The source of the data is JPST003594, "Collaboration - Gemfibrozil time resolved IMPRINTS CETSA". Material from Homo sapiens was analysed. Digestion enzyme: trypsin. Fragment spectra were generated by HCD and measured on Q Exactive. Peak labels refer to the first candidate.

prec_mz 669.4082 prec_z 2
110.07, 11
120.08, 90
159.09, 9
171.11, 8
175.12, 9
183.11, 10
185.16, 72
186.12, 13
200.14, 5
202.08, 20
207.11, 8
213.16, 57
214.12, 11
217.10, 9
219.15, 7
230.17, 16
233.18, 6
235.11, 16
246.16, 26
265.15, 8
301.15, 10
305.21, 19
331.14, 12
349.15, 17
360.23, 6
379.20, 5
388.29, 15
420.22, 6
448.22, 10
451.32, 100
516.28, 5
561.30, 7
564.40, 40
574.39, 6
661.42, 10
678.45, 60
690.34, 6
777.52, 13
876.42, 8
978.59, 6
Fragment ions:
120.08 → immonium F
185.16 → a2
186.12 → int. NV-CO
202.08 → int. SN
207.11 → int. FS-CO
213.16 → b2
214.12 → int. NV
217.10 → int. FS-H2O
235.11 → int. FS
301.15 → int. SNV
305.21 → intact tag
331.14 → int. FSN-H2O
349.15 → int. FSN
360.23 → b3
448.22 → int. VFSN
451.32 → y1
561.30 → b5
564.40 → y2
661.42 → y3-NH3
678.45 → y3
777.52 → y4
978.59 → y6
Rank 1: LVFSNVNLK[TMTpro] [near certain]
Modifications: a TMTpro tag on K9; Elemental formula: C56[13C]7H105N13[15N]2O16; Monoisotopic mass: 1336.8039 Da; Matched intensity: 79%; Protein match: DNA damage-binding protein 1 (DDB1, Q16531); Species: Homo sapiens; Measured neutral mass: 1336.802 Da